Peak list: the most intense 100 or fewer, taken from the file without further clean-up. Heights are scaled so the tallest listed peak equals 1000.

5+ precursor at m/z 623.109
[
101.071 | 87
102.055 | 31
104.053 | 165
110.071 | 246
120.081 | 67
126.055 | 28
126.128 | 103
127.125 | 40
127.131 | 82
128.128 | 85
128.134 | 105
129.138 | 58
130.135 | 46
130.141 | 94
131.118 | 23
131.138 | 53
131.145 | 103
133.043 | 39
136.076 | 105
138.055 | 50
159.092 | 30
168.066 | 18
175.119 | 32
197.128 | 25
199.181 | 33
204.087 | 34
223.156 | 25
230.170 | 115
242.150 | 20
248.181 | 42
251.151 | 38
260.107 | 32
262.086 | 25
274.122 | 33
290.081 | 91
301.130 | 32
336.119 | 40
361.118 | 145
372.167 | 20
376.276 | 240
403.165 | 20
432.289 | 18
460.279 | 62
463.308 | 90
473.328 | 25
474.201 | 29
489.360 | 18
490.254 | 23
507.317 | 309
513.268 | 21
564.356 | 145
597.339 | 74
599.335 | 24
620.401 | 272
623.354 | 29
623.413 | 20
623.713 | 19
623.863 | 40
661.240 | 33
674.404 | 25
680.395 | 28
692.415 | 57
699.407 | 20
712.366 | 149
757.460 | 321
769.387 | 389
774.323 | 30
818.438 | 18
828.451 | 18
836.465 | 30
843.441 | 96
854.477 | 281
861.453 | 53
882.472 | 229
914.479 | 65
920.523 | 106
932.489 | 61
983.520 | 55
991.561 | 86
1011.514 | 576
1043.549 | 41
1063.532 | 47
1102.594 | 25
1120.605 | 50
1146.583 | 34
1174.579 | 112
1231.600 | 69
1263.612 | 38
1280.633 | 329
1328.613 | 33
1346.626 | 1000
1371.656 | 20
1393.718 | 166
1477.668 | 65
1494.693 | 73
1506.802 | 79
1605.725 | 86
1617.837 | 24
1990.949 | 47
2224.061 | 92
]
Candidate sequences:
1) (+229.16)-MVHN(+0.98)GIEYGDMQLIC(+57.02)EAYHLMK(+229.16)	99%
Theoretical neutral mass: 3110.5103 Da
Explained intensity: 81%
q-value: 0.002
Protein's organism: Homo sapiens
Neutral mass: 3110.509 Da
Residues whose order the peaks leave open: M1-V2
Ion assignments: 101.07 -> imm Q; 102.06 -> imm E; 104.05 -> imm M; 110.07 -> imm H; 126.13 -> reporter; 127.13 -> reporter; 127.13 -> reporter; 128.13 -> reporter; 128.13 -> reporter; 129.14 -> reporter; 130.14 -> reporter; 130.14 -> reporter; 131.14 -> reporter; 131.15 -> reporter; 133.04 -> imm C(cam); 136.08 -> imm Y; 223.16 -> int HL-CO; 230.17 -> tag ion; 242.15 -> int QL; 251.15 -> int HL; 260.11 -> int MQ; 262.09 -> int C(+57.02)E-CO; 274.12 -> int IC(+57.02); 290.08 -> int C(+57.02)E; 301.13 -> int YH; 336.12 -> int YGD; 361.12 -> int C(+57.02)EA; 372.17 -> int AYH; 376.28 -> y1; 403.17 -> int IC(+57.02)E; 432.29 -> a2; 460.28 -> b2; 474.20 -> int IC(+57.02)EA; 507.32 -> y2; 597.34 -> b3; 620.40 -> y3; 712.37 -> b4; 757.46 -> y4; 769.39 -> b5; 854.48 -> a6; 882.47 -> b6; 920.52 -> y5; 983.52 -> a7; 991.56 -> y6; 1011.51 -> b7; 1102.59 -> y7-H2O; 1120.61 -> y7; 1146.58 -> a8; 1174.58 -> b8; 1231.60 -> b9; 1263.61 -> y8-NH3; 1280.63 -> y8; 1328.61 -> b10-H2O; 1346.63 -> b10; 1393.72 -> y9; 1477.67 -> b11; 1506.80 -> y10; 1605.73 -> b12; 1617.84 -> y11-NH3

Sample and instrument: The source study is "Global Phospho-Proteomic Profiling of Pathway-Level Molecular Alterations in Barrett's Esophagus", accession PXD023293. The sample under study is from Homo sapiens. Sample details: material: esophageal biopsy; multiplexed: Barrett's esophagus, paired adjacent normal and non-Barrett's control biopsies. Protease used: trypsin. Acquisition was done on Q Exactive HF-X. The peak lists were processed by MaxQuant, which moves fragments of known charge to their 1+ m/z.